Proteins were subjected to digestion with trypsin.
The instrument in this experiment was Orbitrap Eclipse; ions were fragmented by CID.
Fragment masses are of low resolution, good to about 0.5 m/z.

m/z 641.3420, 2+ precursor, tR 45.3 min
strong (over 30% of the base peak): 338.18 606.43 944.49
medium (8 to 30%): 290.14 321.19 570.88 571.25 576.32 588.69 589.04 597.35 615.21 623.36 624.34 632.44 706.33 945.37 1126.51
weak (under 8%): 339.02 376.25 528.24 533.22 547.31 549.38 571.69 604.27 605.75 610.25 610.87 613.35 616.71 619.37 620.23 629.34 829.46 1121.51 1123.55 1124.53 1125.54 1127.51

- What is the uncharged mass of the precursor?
  The m/z less the proton mass (1.00728), all multiplied by 2, is 1280.669 Da.

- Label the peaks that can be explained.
  321.19 -> y2-17, 338.18 -> y2, 376.25 -> b1, 576.32 -> b3, 615.21 -> b4-18, 632.44 -> prec-18^2+, 706.33 -> y6, 829.46 -> b6, 944.49 -> b7, 945.37 -> b7 isotope

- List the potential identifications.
  [+304.2071]-AAEGPVDYR
Estimated confidence: 99%

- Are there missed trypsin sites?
  No missed sites.

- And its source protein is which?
  CobN component of cobalt chelatase involved in B12 biosynthesis (KY5_6081c, A0A291QHA5), residues 82 to 90.

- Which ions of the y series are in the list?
  y2 and y6.